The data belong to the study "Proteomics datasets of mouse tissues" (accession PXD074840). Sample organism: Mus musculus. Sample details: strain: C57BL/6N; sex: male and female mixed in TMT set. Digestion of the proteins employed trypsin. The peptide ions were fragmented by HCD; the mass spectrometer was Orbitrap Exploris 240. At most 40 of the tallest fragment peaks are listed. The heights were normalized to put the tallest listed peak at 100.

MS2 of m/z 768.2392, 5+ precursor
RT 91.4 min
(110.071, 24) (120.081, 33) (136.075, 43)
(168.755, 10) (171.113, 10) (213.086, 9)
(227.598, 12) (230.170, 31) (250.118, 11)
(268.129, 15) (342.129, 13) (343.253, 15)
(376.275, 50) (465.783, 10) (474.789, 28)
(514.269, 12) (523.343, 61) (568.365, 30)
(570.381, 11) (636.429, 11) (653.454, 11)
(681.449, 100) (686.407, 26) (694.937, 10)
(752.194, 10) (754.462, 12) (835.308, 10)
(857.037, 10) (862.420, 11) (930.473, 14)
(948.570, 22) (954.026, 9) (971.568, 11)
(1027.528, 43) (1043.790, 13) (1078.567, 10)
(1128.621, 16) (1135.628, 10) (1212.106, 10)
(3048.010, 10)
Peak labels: 376.275 -> y1 +K[TMT6plex] | 523.343 -> y2 +F | 686.407 -> y3 +Y | 930.473 -> y5 +DE | 1027.528 -> y6 +P | 514.269 -> y6^2 | 343.253 -> b1 +[TMT6plex]-L | 568.365 -> b4 +PAG | 681.449 -> b5 +L | 948.570 -> b8-H2O | 653.454 -> a5 | 171.113 -> internal GL | 213.086 -> internal PD | 342.129 -> internal PDE | 120.081 -> Imm-F | 136.075 -> Imm-Y | 230.170 -> intact tag
Candidate peptides: {"[TMT6plex]-LPAGLPTSLLTLYLDNNK[TMT6plex]ISNIPDEYFK[TMT6plex]": 0.90}
Calculated mass: 3836.1584 Da
Explained intensity: 65%
Bond coverage: 8 of 27
Source protein: Lumican (Lum, P51885)
Position in protein: 199-226
Species: Mus musculus
Measured neutral mass: 3836.160 Da
Order not shown by the fragments: P2-G4, P6-I22, D24-E25